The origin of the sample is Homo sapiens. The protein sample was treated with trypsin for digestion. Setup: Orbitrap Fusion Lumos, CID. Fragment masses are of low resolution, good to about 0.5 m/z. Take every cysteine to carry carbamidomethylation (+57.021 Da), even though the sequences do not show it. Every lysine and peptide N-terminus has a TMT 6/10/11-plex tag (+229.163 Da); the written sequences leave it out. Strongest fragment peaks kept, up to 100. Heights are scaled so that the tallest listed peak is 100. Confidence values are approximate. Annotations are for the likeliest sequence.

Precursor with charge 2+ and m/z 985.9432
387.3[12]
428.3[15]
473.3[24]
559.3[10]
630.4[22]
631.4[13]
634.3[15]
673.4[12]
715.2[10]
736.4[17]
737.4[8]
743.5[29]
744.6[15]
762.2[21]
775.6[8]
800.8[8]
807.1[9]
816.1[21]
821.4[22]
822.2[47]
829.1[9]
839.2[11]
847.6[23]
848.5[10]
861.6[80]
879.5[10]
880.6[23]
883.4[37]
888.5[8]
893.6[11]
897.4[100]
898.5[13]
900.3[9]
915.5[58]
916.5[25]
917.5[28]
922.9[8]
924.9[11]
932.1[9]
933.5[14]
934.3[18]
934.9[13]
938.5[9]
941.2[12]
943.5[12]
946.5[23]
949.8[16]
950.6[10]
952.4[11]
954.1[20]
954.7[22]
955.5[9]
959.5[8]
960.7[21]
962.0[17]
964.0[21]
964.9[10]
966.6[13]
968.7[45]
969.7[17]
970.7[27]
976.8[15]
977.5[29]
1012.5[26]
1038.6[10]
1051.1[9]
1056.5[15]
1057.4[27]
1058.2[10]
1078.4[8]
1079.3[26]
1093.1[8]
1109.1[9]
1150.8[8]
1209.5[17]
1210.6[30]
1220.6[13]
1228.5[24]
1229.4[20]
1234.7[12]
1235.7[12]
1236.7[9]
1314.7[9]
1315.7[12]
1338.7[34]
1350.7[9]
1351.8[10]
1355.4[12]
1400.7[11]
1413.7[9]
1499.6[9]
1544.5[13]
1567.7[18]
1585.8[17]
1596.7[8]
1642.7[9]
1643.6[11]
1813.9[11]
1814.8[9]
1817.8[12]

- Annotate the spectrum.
  897.4: b7-H2O or b15++ | 861.6: b14++ | 915.5: b7 | 822.2: y15++ | 743.5: b5 | 916.5: b7 isotope | 1228.5: y11 | 630.4: b4 | 762.2: y7 | 1229.4: y11 isotope | 1209.5: b9 | 428.3: b2 | 744.6: b5 isotope | 976.8: parent-H2O++ | 634.3: y5 | 1056.5: y9 | 387.3: y3 | 1643.6: y15 isotope | 559.3: b3 | 1642.7: y15 | 1078.4: b8

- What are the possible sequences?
  VVMALGDYMGASCHAC [high]